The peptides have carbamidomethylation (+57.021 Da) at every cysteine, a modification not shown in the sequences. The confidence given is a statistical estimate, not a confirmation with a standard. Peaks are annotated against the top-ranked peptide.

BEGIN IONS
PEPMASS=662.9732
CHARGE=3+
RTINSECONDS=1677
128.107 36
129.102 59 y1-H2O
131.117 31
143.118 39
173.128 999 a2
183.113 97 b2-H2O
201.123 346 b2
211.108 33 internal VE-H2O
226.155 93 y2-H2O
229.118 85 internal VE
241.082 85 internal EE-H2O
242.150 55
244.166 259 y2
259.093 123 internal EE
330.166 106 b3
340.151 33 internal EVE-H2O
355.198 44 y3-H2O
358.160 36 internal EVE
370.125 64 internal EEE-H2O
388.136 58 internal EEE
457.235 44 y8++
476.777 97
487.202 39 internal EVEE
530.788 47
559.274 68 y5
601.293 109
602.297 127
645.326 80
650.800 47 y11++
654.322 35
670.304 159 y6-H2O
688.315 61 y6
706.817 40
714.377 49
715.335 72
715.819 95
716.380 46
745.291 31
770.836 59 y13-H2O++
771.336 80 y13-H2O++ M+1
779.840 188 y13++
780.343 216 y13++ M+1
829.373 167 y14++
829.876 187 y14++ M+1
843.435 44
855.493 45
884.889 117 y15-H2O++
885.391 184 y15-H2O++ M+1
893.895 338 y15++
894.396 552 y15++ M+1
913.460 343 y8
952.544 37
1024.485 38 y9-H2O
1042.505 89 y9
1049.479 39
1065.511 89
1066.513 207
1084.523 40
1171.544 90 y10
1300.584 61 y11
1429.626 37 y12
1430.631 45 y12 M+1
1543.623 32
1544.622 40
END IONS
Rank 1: TVEVEEEEEPKEGEEPK, high
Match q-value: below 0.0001 | Species: Pisum sativum | Order not fixed by the main ion series: T1-V2, P10-K11, G13-E15, P16-K17

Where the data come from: Sample species: Lathyrus oleraceus. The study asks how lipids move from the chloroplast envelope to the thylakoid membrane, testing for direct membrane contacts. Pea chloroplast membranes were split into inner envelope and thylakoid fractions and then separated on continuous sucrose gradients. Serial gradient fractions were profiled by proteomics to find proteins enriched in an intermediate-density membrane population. Sample conditions: material: chloroplast membrane fraction; extract: sucrose gradient membrane fraction, in-gel tryptic digest. Digested with trypsin. Analysis was carried out on Orbitrap Eclipse.